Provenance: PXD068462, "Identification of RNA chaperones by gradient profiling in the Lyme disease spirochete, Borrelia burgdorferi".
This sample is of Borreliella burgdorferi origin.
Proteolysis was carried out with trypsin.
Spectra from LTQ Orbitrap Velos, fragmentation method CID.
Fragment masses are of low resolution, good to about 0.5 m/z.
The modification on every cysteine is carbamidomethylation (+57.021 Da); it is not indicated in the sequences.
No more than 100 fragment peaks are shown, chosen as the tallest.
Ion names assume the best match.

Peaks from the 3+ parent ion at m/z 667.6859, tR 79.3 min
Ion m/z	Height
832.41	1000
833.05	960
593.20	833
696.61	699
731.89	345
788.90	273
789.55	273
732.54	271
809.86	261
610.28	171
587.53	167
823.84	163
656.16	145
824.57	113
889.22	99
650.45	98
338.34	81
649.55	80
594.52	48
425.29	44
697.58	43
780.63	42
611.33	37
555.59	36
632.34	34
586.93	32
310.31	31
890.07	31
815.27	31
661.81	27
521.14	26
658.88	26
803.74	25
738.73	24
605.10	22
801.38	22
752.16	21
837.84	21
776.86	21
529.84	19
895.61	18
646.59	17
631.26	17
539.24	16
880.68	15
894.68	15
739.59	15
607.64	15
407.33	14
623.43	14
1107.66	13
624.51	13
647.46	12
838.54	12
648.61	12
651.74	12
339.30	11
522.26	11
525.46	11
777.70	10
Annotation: y6 (801.38), y10^2 (594.52), y12^2 +GF (696.61), y13^2 +A (731.89), y14^2 +N (788.90), y15^2 +S (832.41), y15^3 (555.59), y16^2 +I (889.22), y16^3 (593.20), b3 +(-17.03)-QII (338.34), b4 +S (425.29), b6 +NA (610.28), y11-18^2 (658.88), b7-18 (649.55), b7-17 (650.45), a3 (310.31), y15-18^2 or y15-17^2 (823.84), precursor-18^3 (661.81), b6 13C (611.33)
Possible sequences:
#1 (-17.03)-QIISNAGFEGSIYIHQIK [confident]
Formula: C92H141N23O27; Calculated monoisotopic mass: 2000.0367 Da; Precursor mass error: -0.4 ppm; Share of listed intensity explained: 59%; Backbone bonds with an ion: 7 of 17; Protein match: Chaperonin GroEL (groEL, P0C923); Position in protein: 453-470